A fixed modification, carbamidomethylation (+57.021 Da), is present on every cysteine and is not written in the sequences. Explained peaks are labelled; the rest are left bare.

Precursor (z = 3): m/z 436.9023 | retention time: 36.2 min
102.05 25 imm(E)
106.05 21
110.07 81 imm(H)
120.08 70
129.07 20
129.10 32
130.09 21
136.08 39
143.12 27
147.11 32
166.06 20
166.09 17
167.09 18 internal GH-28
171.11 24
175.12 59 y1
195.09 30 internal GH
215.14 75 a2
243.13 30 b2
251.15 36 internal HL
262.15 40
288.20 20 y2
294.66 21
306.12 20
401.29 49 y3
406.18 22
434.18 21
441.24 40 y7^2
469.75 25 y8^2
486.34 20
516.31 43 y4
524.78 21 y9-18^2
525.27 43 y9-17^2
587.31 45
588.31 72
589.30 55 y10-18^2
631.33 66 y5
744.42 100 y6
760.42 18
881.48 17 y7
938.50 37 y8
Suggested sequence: IEQGHLDDILR, probability 0.99
Modifications: none | Chemical formula: C56H93N17O19 | Cleavages seen: 9 of 10 | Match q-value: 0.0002 | Source protein: Sodium/potassium-transporting ATPase subunit alpha (LOC116291703, A0A6P8HIS4) | Protein positions: 517-527 | Neutral mass: 1307.685 Da | Specificity: one end was not made by the enzyme | Residues the ladder does not order: I1-E2

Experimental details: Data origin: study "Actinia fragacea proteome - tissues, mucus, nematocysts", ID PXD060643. The biological source of the sample is Actinia fragacea. SDT lysis with sonication (tissues homogenised), FASP with trypsin digestion, C18 desalting; nano-LC-MS/MS on PepMap C18 column, Q Exactive HF, positive mode, data-dependent top-15 acquisition. Sample details: extract: SDT buffer protein extract, trypsin digest. Digestion: trypsin. Data acquired on Q Exactive HF.